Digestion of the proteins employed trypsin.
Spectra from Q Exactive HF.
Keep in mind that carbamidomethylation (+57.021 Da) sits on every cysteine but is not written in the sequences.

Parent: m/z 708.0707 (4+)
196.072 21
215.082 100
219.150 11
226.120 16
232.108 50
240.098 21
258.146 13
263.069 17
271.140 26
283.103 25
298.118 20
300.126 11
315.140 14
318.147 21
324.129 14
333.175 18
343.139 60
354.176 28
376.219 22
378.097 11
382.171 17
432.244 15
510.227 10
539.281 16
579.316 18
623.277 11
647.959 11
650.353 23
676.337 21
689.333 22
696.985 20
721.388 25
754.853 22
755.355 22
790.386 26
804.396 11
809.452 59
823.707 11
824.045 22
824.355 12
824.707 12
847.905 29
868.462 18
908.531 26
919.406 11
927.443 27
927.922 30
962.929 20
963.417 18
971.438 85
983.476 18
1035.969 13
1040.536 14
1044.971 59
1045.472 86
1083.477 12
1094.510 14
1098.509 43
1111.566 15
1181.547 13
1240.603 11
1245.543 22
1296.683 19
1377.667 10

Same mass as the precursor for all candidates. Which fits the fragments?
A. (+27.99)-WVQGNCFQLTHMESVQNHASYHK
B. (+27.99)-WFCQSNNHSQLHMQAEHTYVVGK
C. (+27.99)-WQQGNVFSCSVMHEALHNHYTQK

Final answer: C, (+27.99)-WQQGNVFSCSVMHEALHNHYTQK.

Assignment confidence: 0.85
Fragment ions:
  215.082 b1
  226.120 y5 3+
  258.146 y2-NH3
  271.140 int(GNV)
  315.140 a2
  318.147 int(SVM)
  343.139 b2
  376.219 y3
  539.281 y4
  647.959 y16 3+
  676.337 y5
  689.333 y11 2+
  696.985 y17 3+
  754.853 y12 2+
  755.355 y12 2+ isotope
  790.386 y6
  804.396 y13 2+
  847.905 y14 2+
  919.406 y15-NH3 2+
  927.443 y7
  927.922 y15 2+
  962.929 y16-NH3 2+
  971.438 y16 2+
  1035.969 y17-H2O 2+
  1040.536 y8
  1044.971 y17 2+
  1045.472 y17 2+ isotope
  1094.510 y18 2+
  1111.566 y9
  1240.603 y10
  1377.667 y11